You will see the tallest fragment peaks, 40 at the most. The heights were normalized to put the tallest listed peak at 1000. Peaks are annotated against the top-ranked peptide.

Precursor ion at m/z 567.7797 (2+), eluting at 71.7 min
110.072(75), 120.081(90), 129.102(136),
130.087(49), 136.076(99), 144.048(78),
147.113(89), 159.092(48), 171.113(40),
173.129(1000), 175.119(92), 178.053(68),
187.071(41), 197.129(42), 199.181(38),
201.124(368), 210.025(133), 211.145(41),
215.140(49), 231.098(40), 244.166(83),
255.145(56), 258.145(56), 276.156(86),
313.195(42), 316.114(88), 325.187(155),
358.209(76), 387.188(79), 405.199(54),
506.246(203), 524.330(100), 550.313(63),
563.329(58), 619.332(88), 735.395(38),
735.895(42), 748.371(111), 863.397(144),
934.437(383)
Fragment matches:
- 147.11: y1 +K
- 276.16: y2 +E
- 405.20: y3 +E
- 506.25: y4 +T
- 619.33: y5 +I
- 748.37: y6 +E
- 863.40: y7 +D
- 934.44: y8 +A
- 201.12: b2 +SL
- 387.19: b4 +AD
- 129.10: y1-H2O
- 130.09: y1-NH3
- 258.15: y2-H2O
- 173.13: a2
- 244.17: a3
- 187.07: internal-AD
- 197.13: internal-IT-H2O
- 215.14: internal-IT
- 231.10: internal-TE
- 316.11: internal-ADE
What it could be:
1. SLADEITEEK, probability 0.99
Mods: none
Formula: C47H79N11O21
Monoisotopic mass: 1133.5452 Da
Error: -0.3 ppm
Explained intensity: 69%
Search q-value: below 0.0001
Stretches of unproven order: S1-L2

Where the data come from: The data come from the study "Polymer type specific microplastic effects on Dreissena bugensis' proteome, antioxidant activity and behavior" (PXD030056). The origin of the sample is Dreissena rostriformis bugensis. Sample conditions: material: digestive gland. Protease: trypsin. Spectra from Q Exactive HF-X.